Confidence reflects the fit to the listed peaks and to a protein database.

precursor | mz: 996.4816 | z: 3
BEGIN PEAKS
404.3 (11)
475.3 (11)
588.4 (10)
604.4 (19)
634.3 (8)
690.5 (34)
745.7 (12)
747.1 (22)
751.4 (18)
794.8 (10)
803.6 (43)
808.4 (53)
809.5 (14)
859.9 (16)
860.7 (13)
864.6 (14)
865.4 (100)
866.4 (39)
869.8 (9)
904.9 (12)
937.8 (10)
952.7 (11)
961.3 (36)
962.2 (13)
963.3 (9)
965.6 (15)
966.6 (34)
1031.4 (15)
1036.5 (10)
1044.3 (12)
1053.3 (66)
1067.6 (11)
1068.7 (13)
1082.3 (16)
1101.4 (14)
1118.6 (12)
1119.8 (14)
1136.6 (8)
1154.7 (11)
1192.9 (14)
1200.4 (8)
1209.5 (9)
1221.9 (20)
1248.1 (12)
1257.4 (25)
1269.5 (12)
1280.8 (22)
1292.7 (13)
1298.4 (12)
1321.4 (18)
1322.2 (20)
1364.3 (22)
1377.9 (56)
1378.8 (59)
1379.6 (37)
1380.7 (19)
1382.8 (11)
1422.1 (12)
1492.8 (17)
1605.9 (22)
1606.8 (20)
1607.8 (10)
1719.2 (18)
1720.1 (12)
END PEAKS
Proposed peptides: no confident match
Precursor neutral mass: 2986.423 Da

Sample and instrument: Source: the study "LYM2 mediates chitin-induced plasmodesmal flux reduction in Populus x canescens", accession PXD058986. Origin (species): Populus tremula x Populus alba. Sample conditions: strain: INRA 717-1B4; material: leaf; extract: chitin bead affinity pull-down, SDS-PAGE gel slice in-gel tryptic digest. Enzyme used for proteolysis: trypsin. Instrument | LTQ Orbitrap Velos. MS2 resolution: low (0.5 m/z tolerance).